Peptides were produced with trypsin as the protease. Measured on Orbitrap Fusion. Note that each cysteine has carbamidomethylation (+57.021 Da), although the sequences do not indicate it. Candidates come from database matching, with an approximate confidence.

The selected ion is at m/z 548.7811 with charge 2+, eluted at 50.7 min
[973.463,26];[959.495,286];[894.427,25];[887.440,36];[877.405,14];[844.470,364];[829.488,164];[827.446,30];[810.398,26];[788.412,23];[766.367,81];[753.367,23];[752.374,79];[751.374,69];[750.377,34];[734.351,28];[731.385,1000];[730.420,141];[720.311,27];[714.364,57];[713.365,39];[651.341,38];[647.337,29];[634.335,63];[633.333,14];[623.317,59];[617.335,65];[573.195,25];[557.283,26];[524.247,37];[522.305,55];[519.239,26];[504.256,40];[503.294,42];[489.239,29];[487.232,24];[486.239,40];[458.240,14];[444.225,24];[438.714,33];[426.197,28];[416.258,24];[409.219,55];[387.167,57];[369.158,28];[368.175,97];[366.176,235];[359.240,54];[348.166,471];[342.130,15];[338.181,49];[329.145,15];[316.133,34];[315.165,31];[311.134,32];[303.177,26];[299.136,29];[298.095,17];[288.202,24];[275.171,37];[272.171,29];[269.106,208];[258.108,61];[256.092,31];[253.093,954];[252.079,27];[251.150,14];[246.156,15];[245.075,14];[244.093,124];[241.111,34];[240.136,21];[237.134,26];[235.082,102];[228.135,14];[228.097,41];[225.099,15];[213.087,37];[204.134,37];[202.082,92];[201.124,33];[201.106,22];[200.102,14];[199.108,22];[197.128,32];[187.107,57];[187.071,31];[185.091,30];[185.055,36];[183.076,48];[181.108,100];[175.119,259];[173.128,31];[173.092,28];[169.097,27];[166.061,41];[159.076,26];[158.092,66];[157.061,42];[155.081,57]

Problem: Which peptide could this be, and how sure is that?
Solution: HDIPMSAVAR, confident

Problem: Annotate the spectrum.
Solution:
731.39: y7
253.09: b2
348.17: b3-H2O
844.47: y8
959.50: y9
175.12: y1
366.18: b3
235.08: b2-H2O
158.09: y1-NH3
634.34: y6
714.36: y7-NH3
387.17: int(PMSA)
338.18: a3
503.29: y5
486.24: int(PMSAV)
316.13: int(PMS)
827.45: y8-NH3
159.08: int(SA)
416.26: y4
225.10: a2
246.16: y2
Likely interfering peptide: EAQDEYALR (2+, m/z 547.76): y2 288.20, b3 329.15, y3 359.24, y4 522.31, y5 651.34, y6 766.37, y7 894.43